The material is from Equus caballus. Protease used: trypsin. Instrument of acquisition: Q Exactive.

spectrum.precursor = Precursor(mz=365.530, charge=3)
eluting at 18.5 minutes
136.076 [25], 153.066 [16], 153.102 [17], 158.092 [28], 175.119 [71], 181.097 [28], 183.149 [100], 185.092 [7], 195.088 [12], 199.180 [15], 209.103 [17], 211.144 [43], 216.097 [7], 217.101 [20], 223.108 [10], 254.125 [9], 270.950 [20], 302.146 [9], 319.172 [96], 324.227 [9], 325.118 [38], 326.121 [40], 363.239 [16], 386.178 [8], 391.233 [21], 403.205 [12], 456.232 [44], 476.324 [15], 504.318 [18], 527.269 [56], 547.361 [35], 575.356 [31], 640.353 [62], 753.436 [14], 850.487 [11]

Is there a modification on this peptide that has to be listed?
Yes, this peptide has oxidation on M1.

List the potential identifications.
M[Oxidation]PPIIAHGSR
Estimated confidence: confident, 99%
Other possibilities: nothing close

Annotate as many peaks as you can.
y1 at 175.119, y3 at 319.172, y4 at 456.232, y5 at 527.269, y6 at 640.353, y7 at 753.436, y8 at 850.487, y1-NH3 at 158.092, y3-NH3 at 302.146, b2-CH4SO at 181.097, b4-CH4SO at 391.233, b5-CH4SO at 504.318, b6-CH4SO at 575.356, a2 at 217.101, internal PI-CO at 183.149, internal HG at 195.088, internal AH at 209.103, internal PI at 211.144, internal PII at 324.227

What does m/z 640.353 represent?
For m/z 640.353, the assignment is y6: the last 6 residues (IAHGSR), charge 1+.

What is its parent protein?
Sushi domain-containing protein (LOC106783161, F6YWC0), residues 36 to 45.